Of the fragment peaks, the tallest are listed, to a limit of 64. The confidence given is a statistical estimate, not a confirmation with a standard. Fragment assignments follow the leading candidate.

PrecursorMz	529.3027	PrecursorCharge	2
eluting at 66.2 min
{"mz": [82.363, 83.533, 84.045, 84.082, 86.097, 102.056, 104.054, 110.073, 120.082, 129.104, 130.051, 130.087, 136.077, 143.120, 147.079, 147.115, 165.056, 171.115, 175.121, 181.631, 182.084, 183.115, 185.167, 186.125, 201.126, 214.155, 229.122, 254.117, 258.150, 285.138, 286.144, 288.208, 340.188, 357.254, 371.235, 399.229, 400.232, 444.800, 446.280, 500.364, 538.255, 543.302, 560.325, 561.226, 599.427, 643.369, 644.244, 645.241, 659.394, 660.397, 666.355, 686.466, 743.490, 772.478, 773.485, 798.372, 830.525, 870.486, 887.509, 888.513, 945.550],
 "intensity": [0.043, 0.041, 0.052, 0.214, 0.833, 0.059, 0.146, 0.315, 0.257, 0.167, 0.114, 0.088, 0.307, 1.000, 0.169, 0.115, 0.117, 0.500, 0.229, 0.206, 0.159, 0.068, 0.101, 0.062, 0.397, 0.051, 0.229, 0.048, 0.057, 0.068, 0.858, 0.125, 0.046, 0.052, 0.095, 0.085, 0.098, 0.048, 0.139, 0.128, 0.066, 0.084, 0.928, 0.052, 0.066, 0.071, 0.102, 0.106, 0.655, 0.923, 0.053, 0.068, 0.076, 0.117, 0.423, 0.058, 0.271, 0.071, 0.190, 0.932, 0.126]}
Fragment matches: 175.12: y1 | 288.21: y2 | 446.28: y4 | 560.33: y5 | 659.39: y6 | 772.48: y7 | 887.51: y8 | 171.12: b2 | 286.14: b3 | 399.23: b4 | 543.30: y5-NH3 | 870.49: y8-NH3 | 143.12: a2 | 258.15: a3 | 371.24: a4 | 201.13: int(LD-CO) | 229.12: int(LD) | 86.10: imm L/I
Peptide call: GLDLVNGTIR
Estimated confidence: almost certain, 99%
Chemical formula: C45H80N14O15
Monoisotopic mass: 1056.5928 Da
Precursor mass error: -1.8 ppm
Explained intensity: 49%
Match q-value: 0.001
Measured neutral mass: 1056.591 Da
Residues whose order the peaks leave open: G1-L2, G7-T8

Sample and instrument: The sample was prepared from Arabidopsis thaliana. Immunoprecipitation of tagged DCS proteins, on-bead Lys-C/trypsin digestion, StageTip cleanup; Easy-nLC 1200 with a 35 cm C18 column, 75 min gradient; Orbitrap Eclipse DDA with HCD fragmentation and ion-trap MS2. Recorded for this sample: genotype: DCS2 overexpression (YFP tag); treatment: immunoprecipitation bait DCS2 (YFP tag). Proteins were cut into peptides with trypsin. Frag. method: HCD.